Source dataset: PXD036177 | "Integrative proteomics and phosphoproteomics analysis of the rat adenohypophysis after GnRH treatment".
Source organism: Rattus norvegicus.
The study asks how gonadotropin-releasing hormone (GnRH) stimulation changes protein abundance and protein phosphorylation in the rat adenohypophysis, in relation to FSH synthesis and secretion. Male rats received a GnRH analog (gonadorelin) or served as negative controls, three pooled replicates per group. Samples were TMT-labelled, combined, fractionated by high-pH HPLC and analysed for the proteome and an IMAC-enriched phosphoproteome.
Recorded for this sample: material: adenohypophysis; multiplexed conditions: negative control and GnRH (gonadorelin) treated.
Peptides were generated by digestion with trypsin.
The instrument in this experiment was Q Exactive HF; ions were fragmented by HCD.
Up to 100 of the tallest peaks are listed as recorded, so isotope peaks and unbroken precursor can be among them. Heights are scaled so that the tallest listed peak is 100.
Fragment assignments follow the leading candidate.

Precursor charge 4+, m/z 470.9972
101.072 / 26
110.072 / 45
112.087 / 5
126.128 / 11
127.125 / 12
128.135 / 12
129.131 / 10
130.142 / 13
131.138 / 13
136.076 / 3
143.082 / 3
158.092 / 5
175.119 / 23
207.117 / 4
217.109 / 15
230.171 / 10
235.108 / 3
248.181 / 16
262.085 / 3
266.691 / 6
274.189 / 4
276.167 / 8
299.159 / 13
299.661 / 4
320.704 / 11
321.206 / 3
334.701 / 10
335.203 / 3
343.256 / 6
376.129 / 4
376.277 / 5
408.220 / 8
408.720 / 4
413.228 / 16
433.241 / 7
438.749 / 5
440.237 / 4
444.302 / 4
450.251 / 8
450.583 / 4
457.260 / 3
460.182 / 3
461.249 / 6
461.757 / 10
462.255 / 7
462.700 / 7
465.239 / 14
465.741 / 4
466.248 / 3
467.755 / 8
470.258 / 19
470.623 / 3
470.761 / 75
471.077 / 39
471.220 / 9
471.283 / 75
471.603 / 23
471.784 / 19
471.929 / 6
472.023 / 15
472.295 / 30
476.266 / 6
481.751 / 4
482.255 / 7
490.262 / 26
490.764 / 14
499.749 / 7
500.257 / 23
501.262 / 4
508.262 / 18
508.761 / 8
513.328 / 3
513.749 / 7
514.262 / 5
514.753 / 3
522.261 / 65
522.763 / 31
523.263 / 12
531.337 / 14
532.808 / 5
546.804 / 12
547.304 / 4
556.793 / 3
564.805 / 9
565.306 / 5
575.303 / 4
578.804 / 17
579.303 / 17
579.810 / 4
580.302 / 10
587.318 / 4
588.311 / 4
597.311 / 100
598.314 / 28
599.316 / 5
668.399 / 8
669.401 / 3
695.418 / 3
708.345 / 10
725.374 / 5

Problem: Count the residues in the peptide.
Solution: The peptide is 14 residues long.

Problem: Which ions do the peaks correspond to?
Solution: 101.07 imm Q; 110.07 imm H; 112.09 imm R-NH3; 126.13 reporter; 127.13 reporter; 128.14 reporter; 129.13 reporter; 130.14 reporter; 131.14 reporter; 158.09 y1-NH3; 175.12 y1; 207.12 y3²⁺; 230.17 whole tag; 262.09 M[Oxidation]N internal; 276.17 y2; 299.16 y5²⁺; 299.66 y5²⁺ 13C; 334.70 b4²⁺; 335.20 b4²⁺ 13C; 343.26 b1; 376.13 M[Oxidation]NN internal; 408.22 b5²⁺; 408.72 b5²⁺ 13C; 413.23 y3; 444.30 b2; 465.24 b6²⁺; 465.74 b6²⁺ 13C; 467.76 y8-H2O²⁺; 482.26 y4-H2O; 500.26 y4; 501.26 y4 13C; 513.33 b3-H2O; 513.75 b7-NH3²⁺; 522.26 b7²⁺; 522.76 b7²⁺ 13C; 523.26 b7²⁺ 13C2; 531.34 b3; 578.80 b8²⁺; 579.30 b8²⁺ 13C; 579.81 b8²⁺ 13C2; 597.31 y5; 598.31 y5 13C; 599.32 y5 13C2; 668.40 b4; 669.40 b4 13C; 708.35 y6-NH3; 725.37 y6

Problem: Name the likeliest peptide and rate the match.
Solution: [TMT6plex]-LTSHM[Oxidation]NNLQPSHTR
Confidence in the match: 99%
Competing matches: n/a

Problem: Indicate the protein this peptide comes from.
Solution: NADH-ubiquinone oxidoreductase chain 4 (Mt-nd4, P05508), residues 419 to 432; number of other genes with the same peptide: 2.

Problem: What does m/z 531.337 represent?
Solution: The signal at m/z 531.337 is annotated b3: the first 3 residues (LTS), charge 1+.

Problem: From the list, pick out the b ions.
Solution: b1, b2, b3, b4, b5, b6, b7 and b8.

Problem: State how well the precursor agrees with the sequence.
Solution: Calculation gives m/z 470.9954, hence an error of +3.8 ppm.